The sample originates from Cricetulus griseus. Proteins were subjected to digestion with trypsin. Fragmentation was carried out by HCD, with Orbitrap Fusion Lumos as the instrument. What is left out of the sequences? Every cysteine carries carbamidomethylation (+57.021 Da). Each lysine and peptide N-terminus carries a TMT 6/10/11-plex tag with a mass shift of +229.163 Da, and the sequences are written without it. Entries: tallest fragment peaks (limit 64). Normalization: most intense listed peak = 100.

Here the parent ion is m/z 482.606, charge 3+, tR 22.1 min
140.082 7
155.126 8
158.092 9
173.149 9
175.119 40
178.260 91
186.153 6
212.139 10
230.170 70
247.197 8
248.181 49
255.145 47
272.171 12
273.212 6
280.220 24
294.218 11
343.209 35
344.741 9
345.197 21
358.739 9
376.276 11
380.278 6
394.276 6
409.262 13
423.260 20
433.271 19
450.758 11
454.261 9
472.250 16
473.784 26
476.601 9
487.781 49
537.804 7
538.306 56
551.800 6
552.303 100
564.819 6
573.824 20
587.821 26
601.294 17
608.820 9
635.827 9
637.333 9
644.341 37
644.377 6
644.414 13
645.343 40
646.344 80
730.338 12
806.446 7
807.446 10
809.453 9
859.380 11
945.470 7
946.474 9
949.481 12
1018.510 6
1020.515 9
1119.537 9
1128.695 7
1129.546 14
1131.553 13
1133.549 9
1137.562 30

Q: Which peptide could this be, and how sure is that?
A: KEEEEAPR
Estimated probability: 0.99

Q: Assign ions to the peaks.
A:
b5++: 552.303
whole tag: 230.170
b4++: 487.781
y2-NH3: 255.145
y1: 175.119
y3: 343.209
b6++: 587.821
b3++: 423.260
y5: 601.294
y4: 472.250
y2: 272.171
y6: 730.338
b1++: 294.218
y7: 859.380
y1-NH3: 158.092
p-H2O+++: 476.601
b2++: 358.739